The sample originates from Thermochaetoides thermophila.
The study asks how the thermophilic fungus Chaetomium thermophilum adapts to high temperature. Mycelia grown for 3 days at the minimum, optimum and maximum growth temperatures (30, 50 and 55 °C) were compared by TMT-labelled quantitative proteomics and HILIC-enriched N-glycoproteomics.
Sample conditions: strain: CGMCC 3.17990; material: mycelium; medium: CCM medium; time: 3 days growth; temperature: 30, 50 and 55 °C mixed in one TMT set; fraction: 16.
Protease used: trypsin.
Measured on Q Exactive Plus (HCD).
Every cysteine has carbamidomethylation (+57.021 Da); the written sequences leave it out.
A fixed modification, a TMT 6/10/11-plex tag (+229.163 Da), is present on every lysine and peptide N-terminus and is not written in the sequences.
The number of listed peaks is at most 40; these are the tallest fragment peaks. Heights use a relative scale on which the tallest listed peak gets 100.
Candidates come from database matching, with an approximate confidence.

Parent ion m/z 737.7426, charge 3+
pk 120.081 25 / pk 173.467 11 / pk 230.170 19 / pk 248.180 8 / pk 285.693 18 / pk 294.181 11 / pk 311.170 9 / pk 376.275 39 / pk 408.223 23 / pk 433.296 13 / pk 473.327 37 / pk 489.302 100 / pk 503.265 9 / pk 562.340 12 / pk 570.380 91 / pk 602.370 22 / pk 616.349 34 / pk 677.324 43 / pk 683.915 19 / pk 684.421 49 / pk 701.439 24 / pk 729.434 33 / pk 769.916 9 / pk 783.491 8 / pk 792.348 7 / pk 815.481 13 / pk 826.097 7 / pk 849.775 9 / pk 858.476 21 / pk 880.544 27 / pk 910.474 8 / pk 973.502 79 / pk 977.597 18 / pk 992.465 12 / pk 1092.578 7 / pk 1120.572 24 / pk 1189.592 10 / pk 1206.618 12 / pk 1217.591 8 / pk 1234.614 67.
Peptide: EGSLLEDFNPPVNPPK
Estimated probability: 0.90
PTMs: only the fixed ones
Formula: C95[13C]8H161N21[15N]2O30
Monoisotopic mass: 2210.1989 Da
Matched intensity: 77%
Bonds covered: 13 of 15
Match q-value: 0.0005
Protein: Calnexin-like protein (CTHT_0053590, G0SBH4)
Protein positions: 248-263
Taxon: Chaetomium thermophilum
Peak assignments:
489.302,y7++
570.380,y3+
973.502,b7+
1234.614,b9+
684.421,y4+
376.275,y1+
473.327,y2+
616.349,b4+
729.434,b5+
880.544,y6+
120.081,Imm-F
1120.572,b8+
408.223,int NPPV
858.476,b6+
230.170,intact tag
285.693,y3++
977.597,y7+
1206.618,a9+
294.181,int PPV
311.170,int PVN
503.265,b3+
783.491,y5+
1217.591,b9-NH3+
1092.578,a8+
Probable second peptide in the scan: TGTLVNTTSLSIDPEEFR/3 at m/z 737.06, with b4+ 602.370, y5+ 677.324, b5+ 701.439, y6+ 792.348, b6+ 815.481, y8+ 992.465